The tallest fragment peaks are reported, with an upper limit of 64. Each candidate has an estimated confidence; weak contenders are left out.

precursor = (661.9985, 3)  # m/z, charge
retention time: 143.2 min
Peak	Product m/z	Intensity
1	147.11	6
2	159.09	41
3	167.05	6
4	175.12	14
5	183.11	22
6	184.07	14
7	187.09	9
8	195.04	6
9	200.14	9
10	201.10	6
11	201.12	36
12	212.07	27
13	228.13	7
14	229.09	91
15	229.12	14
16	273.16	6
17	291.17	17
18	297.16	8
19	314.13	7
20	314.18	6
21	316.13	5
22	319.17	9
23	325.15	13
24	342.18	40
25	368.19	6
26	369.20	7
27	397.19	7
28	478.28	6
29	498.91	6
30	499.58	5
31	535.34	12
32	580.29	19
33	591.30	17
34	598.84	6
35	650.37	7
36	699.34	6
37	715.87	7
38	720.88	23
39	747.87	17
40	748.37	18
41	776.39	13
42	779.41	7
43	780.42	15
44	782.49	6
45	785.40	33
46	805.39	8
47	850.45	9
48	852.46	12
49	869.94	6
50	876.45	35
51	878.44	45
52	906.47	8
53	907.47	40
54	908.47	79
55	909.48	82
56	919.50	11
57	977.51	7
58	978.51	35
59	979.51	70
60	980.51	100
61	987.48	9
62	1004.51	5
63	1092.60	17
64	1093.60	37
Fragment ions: 147.11 = y(1) | 159.09 = Imm-W | 201.12 = a(2) | 229.12 = b(2) | 397.19 = b(3)-H2O | 598.84 = y(9)(2+) | 720.88 = y(11)(2+) | 776.39 = y(12)-H2O(2+) | 782.49 = y(6) | 785.40 = y(12)(2+) | 878.44 = y(13)(2+)
Interpretation: EVWEDEWVEKLEHKK
Confidence in the match: highly likely, 90%
Modifications: none; Chemical formula: C91H134N22O28; Monoisotopic mass: 1982.9738 Da; Error: -0.1 ppm; Matched intensity: 18%; Bond coverage: 6 of 14; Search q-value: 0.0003; Source protein: Karst, isoform E (kst, A8JNJ6); Residues: 863-877; Taxon: Drosophila melanogaster; Order not fixed by the main ion series: E1-V2, D5-E6, W7-E9, K10-K14

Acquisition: Organism: Drosophila melanogaster. Sample details: strain: S2R+; material: cells; genotype: control knockdown (lacZ dsRNA). The peptides come from proteins digested with trypsin. Acquisition: HCD on Q Exactive Plus.